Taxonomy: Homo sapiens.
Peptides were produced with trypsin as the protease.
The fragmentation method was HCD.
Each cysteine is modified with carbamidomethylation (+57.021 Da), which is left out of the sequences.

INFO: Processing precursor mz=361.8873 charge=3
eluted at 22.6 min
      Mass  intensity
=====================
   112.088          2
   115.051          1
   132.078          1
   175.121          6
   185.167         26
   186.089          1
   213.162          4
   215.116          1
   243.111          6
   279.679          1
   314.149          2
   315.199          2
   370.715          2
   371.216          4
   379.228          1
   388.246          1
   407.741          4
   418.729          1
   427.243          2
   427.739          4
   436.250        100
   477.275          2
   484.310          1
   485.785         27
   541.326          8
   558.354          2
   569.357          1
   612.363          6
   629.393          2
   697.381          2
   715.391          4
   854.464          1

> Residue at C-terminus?
R, arginine.

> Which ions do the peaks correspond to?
{"y1 +R": 175.121, "y3 +GR": 388.246, "y5 +GL": 558.354, "y5^2+": 279.679, "y6 +A": 629.393, "y6^2+": 315.199, "y7^2+ +Q": 379.228, "y8^2+ +G": 407.741, "y9^2+ +G": 436.250, "y10^2+ +V": 485.785, "b2 +LV": 213.162, "y3-NH3": 371.216, "y5-NH3": 541.326, "y6-NH3": 612.363, "y7-NH3^2+": 370.715, "y9-NH3": 854.464, "y9-NH3^2+": 427.739, "y10-NH3^2+": 477.275, "a2": 185.167, "internal GG": 115.051, "internal GQ": 186.089, "internal GGQ": 243.111, "internal GGQA": 314.149, "immonium R-NH3": 112.088}

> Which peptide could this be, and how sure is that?
LVGGQAGLGRR (very high, 99%)

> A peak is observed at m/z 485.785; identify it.
Ion y10^2+ is the peak at m/z 485.785: the last 10 residues (VGGQAGLGRR), charge 2+.

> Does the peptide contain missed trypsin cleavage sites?
The missed-cleavage count is 1, with no cut after R10.

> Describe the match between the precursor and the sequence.
The calculated m/z equals 361.8842; accordingly, the error equals +8.5 ppm.